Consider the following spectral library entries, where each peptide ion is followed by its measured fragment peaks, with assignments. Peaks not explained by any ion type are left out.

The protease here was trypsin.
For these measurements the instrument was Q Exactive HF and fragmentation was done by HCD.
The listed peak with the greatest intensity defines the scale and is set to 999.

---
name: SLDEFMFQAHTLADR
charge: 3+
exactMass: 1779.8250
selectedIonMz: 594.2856
data:
- [157.13, 60, "int(LA-CO)"]
- [173.13, 999, "a2"]
- [175.12, 233, "y1"]
- [183.11, 50, "b2-H2O"]
- [185.13, 55, "int(LA)"]
- [187.14, 41, "int(TL-CO)"]
- [197.13, 54, "int(TL-H2O)"]
- [201.12, 264, "b2"]
- [215.14, 60, "int(TL)"]
- [217.08, 92, "int(DE-CO)"]
- [229.12, 84, "int(LD)"]
- [245.08, 279, "int(DE)"]
- [249.12, 47, "int(EF-CO)"]
- [251.12, 97, "int(FM-CO)"]
- [276.13, 49, "int(FQ)"]
- [277.12, 48, "int(EF)"]
- [279.12, 52, "int(FM)"]
- [316.15, 87, "b3"]
- [361.18, 45, "y3"]
- [392.15, 170, "int(DEF)"]
- [474.27, 60, "y4"]
- [529.77, 99, "y9(2+)"]
- [575.32, 135, "y5"]
- [668.83, 55, "y11(2+)"]
- [712.38, 215, "y6"]
- [783.41, 229, "y7"]
- [894.45, 36, "y8-NH3"]
- [911.47, 162, "y8"]
- [1058.54, 185, "y9"]
- [1189.58, 68, "y10"]
Est. probability: 99%